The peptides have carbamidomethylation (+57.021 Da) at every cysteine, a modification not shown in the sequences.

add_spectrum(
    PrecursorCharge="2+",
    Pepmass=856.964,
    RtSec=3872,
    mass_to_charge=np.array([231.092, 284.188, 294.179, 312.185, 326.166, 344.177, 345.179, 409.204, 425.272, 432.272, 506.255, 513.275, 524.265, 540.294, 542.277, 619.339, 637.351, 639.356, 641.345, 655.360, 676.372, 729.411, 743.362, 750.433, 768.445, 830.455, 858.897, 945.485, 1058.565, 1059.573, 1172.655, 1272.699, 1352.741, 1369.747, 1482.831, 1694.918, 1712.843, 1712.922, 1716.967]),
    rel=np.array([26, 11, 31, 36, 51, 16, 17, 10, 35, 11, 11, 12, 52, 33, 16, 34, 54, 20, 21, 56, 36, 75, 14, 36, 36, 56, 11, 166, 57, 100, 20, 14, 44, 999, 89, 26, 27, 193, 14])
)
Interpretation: ETIPTIIDTPEALTAK (confidence 99%)
Modifications: none
Molecular formula: C76H129N17O27
Backbone bonds with an ion: 9 of 15
Order not shown by the fragments: E1-T2, P10-A12, L13-K16
Matched peaks:
231.092 → b2
326.166 → b3-H2O
344.177 → b3
425.272 → internal IPTI
432.272 → y4
524.265 → b5-H2O
542.277 → b5
637.351 → b6-H2O
641.345 → internal PTIIDT
655.360 → b6
676.372 → y13-H2O 2+
729.411 → y7
750.433 → b7-H2O
768.445 → b7
830.455 → y8
945.485 → y9
1058.565 → y10
1272.699 → y12
1352.741 → y13-NH3
1369.747 → y13
1482.831 → y14
1712.922 → parent

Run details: The sample was digested using trypsin.